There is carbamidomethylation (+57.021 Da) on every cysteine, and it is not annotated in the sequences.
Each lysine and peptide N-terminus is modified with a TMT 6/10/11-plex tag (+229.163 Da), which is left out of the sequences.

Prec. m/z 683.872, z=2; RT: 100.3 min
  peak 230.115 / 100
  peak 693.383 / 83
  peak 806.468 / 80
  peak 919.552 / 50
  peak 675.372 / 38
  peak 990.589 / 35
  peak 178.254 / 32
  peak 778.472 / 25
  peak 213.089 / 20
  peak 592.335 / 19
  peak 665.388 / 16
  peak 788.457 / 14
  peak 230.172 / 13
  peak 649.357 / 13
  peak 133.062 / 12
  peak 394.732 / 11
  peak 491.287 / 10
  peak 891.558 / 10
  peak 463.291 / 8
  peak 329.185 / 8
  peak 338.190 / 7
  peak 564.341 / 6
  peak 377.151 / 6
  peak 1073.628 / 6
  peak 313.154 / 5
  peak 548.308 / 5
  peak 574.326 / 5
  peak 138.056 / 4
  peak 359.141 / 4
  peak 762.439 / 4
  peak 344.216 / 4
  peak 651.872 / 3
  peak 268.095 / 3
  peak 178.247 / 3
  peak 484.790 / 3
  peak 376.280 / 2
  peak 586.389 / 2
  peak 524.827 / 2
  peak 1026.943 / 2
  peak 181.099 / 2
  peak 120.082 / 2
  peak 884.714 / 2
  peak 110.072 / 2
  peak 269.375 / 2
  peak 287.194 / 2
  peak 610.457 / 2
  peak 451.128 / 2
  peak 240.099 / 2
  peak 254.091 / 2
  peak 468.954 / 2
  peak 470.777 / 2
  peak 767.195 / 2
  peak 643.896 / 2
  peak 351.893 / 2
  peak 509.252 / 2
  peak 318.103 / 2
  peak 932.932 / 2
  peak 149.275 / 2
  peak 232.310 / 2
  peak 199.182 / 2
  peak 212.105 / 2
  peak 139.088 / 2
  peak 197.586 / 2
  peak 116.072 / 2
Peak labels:
y1 +N: 133.062
y2 +P: 230.115
y3 +M[+15.9949]: 377.151
b1 +G: 287.194
b2 +G: 344.216
b3 +F: 491.287
b4 +T: 592.335
b5 +T: 693.383
b6 +I: 806.468
b7 +L: 919.552
b8 +A: 990.589
y2-H2O: 212.105
y2-NH3: 213.089
y3-CH4SO: 313.154
y3-H2O: 359.141
b4-H2O: 574.326
b5-H2O: 675.372
b6-H2O: 788.457
b9-CH4SO: 1073.628
a3: 463.291
a4: 564.341
a5: 665.388
a6: 778.472
a7: 891.558
prec-CH4SO^2: 651.872
Imm-F: 120.082
intact tag: 230.172
Peptide: GGFTTILAM[+15.9949]PN - high, 99%
Mods: oxidation on M9
Molecular formula: C58[13C]4H100N13[15N]O18S
Protein match: Dihydroorotase (pyrC, B8FT12)
Location: 92-102
Cleavage: one end was not made by the enzyme

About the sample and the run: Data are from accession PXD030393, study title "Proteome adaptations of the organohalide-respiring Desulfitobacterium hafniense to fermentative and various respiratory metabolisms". This one is from Desulfitobacterium hafniense DCB-2. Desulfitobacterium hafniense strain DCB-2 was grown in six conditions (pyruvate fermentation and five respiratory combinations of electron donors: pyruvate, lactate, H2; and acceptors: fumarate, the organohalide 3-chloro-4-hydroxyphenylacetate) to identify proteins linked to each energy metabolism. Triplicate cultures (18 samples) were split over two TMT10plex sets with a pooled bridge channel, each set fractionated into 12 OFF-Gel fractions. Experimental condition: strain: DCB-2; material: cells; extract: OFF-Gel peptide fraction; fraction: 04. The digesting enzyme was trypsin. Which instrument and fragmentation? Orbitrap Fusion Lumos and HCD.